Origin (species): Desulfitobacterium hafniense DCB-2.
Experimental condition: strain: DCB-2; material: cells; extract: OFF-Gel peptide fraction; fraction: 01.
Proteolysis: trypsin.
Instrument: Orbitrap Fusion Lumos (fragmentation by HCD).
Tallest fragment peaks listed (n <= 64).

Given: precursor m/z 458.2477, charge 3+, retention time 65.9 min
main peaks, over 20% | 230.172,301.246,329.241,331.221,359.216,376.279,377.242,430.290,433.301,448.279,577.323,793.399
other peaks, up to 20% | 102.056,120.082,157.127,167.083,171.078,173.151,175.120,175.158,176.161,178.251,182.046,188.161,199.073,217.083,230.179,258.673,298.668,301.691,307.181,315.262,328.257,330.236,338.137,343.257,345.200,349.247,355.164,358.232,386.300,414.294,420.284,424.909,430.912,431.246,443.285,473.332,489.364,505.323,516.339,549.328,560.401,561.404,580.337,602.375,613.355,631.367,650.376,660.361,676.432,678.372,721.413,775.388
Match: (+229.16)-FAETDM(+15.99)GK(+229.16) (prob. 99%)
Formula: C54[13C]8H99N11[15N]2O19S | Calculated mass: 1371.7110 Da | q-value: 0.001 | Source protein: Metal dependent phosphohydrolase (Dhaf_4085, B8FT78) | Protein positions: 34-41 | Neutral mass: 1371.721 Da
Identified fragments: 376.279 -> y1 +K(+229.16); 433.301 -> y2 +G; 580.337 -> y3 +M(+15.99); 377.242 -> b1 +(+229.16)-F; 448.279 -> b2 +A; 577.323 -> b3 +E; 678.372 -> b4 +T; 793.399 -> b5 +D; 516.339 -> y3-CH4SO; 631.367 -> y4-CH4SO; 660.361 -> b4-H2O; 775.388 -> b5-H2O; 349.247 -> a1; 420.284 -> a2; 549.328 -> a3; 650.376 -> a4; 102.056 -> imm(E); 120.082 -> imm(F); 230.172 -> intact tag